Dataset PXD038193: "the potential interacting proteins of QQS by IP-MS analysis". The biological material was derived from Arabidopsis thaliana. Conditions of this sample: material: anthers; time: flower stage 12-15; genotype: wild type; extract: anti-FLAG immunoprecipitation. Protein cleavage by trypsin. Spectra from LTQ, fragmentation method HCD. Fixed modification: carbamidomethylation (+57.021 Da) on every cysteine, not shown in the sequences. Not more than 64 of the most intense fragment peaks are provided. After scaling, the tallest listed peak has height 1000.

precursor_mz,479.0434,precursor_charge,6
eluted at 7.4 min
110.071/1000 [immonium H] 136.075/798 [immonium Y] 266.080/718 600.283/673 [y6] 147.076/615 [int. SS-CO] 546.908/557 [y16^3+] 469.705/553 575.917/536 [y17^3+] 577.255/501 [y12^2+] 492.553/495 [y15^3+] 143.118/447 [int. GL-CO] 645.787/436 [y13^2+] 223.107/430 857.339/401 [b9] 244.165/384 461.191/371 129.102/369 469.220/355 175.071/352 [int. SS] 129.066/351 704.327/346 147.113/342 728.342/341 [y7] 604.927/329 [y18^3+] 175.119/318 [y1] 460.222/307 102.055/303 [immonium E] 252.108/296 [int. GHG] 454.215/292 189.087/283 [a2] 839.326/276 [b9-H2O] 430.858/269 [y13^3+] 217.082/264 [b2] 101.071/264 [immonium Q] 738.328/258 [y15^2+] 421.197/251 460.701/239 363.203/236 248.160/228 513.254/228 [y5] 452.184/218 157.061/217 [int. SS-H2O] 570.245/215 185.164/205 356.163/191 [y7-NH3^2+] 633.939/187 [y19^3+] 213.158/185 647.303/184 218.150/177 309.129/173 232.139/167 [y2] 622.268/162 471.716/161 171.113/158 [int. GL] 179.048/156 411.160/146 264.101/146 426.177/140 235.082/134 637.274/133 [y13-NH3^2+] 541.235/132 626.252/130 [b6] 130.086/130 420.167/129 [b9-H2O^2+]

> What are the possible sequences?
SEQHGSSSGLSSSYGQHGSGSHQSSGHGR
Match confidence: high, 99%

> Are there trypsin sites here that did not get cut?
The peptide contains none.